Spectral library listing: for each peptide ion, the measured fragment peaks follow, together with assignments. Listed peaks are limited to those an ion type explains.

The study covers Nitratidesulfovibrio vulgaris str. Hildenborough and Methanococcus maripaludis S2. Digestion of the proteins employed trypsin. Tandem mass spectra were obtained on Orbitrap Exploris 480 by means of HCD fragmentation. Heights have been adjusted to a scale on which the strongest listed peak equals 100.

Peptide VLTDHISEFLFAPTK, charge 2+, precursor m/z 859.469
102.06 8 imm. E
110.07 19 imm. H
120.08 30 imm. F
129.10 41 y(1)-H2O
130.09 9 y(1)-NH3
147.11 18 y(1)
171.11 8 internal PT-CO
185.17 21 a(2)
199.11 8 internal PT
213.16 17 b(2)
217.08 7 internal TD
248.16 11 y(2)
327.20 8 y(3)-H2O
345.21 100 y(3)
354.14 13 internal TDH
416.25 35 y(4)
467.23 9 internal LTDH
538.30 21 a(5)
563.33 13 y(5)
566.29 32 b(5)
645.35 19 y(11) 2+
651.38 12 a(6)
679.38 29 b(6)
702.86 8 y(12) 2+
753.39 26 y(13) 2+
809.93 13 y(14) 2+
823.46 9 y(7)
850.46 23 precursor-H2O 2+
895.46 13 b(8)
952.52 8 y(8)
1039.55 59 y(9)
1042.53 27 b(9)
1152.63 29 y(10)
1155.61 36 b(10)
1289.69 9 y(11)
1302.68 21 b(11)
1373.72 33 b(12)
1404.71 7 y(12)
1505.76 9 y(13)
Confidence in the match: 99%

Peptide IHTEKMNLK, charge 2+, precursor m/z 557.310
102.06 4 imm. E
110.07 6 imm. H
129.10 100 y(1)-H2O
130.09 11 y(1)-NH3
147.11 18 y(1)
223.16 5 a(2)
251.15 19 b(2)
491.76 19 y(8)-H2O 2+
500.77 28 y(8) 2+
505.28 4 y(4)
548.30 16 precursor-H2O 2+
633.37 4 y(5)
762.42 5 y(6)
845.46 3 y(7)-H2O
854.43 3 b(7)
863.47 32 y(7)
Confidence in the match: 99%

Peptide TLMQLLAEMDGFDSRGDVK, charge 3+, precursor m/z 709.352
101.07 9 imm. Q
104.05 22 imm. M
120.08 5 imm. F
129.10 9 y(1)-H2O
130.09 4 y(1)-NH3
147.11 13 y(1)
185.13 5 internal LA
187.14 100 a(2)
199.18 5 internal LL-CO
201.09 6 internal AE
214.16 6 internal QL-CO
215.14 51 b(2)
227.18 5 internal LL
228.17 3 y(2)-H2O
242.15 6 internal QL
246.18 38 y(2)
260.11 36 internal MQ
314.17 5 internal LAE
328.17 3 b(3)-H2O
346.18 5 b(3)
355.24 5 internal QLL
373.19 23 internal LMQ
416.19 3 internal DSRG
427.26 3 internal LLAE
474.24 7 b(4)
486.28 5 internal LMQL
490.75 7 y(9) 2+
569.31 3 b(5)-H2O
587.33 6 b(5)
613.78 10 y(11) 2+
661.37 18 y(6)
669.29 4 y(12)-H2O 2+
678.30 14 y(12) 2+
713.82 34 y(13) 2+
770.36 40 y(14) 2+
776.39 7 y(7)
826.91 32 y(15) 2+
881.94 7 y(16)-H2O 2+
882.42 19 y(16)-NH3 2+
890.94 17 y(16) 2+
923.46 4 y(8)
956.46 27 y(17) 2+
980.48 25 y(9)
1095.51 19 y(10)
1226.55 16 y(11)
1355.60 12 y(12)
1426.64 15 y(13)
1539.72 6 y(14)
Confidence in the match: 99%